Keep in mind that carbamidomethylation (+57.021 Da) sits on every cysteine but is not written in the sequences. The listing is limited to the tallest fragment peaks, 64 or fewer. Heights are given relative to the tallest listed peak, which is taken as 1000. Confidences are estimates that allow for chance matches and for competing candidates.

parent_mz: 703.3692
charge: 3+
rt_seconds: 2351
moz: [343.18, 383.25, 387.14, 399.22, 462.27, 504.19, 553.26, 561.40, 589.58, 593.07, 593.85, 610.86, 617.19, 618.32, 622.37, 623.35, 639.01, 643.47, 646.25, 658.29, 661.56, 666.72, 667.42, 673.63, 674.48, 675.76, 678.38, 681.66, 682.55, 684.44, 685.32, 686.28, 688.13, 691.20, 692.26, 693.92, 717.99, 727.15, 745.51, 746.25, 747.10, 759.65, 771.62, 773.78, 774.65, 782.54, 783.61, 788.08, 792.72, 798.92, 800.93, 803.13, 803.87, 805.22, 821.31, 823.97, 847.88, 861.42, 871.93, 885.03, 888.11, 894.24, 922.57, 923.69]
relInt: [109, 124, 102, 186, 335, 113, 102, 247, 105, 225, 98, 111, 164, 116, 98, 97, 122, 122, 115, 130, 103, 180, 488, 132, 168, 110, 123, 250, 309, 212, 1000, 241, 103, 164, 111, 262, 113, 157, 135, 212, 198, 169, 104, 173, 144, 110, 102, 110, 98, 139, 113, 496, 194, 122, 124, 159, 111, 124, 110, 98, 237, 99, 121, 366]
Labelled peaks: y(4) 462.27; y(5) 561.40; y(6) 674.48; y(7) 821.31; y(8) 922.57; y(12)++ 682.55; y(14)++ 803.13; y(16)++ 888.11; y(17)++ 923.69; b(5) 504.19; b(6) 617.19; b(7) 745.51; b(13)++ 717.99; b(15)++ 823.97
Sequence: DM(+15.99)AGLLKPLACTM(+15.99)LVSSLR 99%
PTMs: oxidation on M2 and oxidation on M13
Elemental formula: C89H158N24O28S3
Theoretical neutral mass: 2107.0840 Da
Error: +0.9 ppm
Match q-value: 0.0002
From protein: Pyruvate carboxylase (PC, A0A5F5PVH8)

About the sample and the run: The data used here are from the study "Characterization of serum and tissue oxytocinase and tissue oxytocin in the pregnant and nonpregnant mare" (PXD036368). Taxon: Equus caballus. The enzyme used for digestion was trypsin. Acquisition was done on Orbitrap Fusion. Low-resolution MS/MS; allow 0.5 m/z on fragment masses.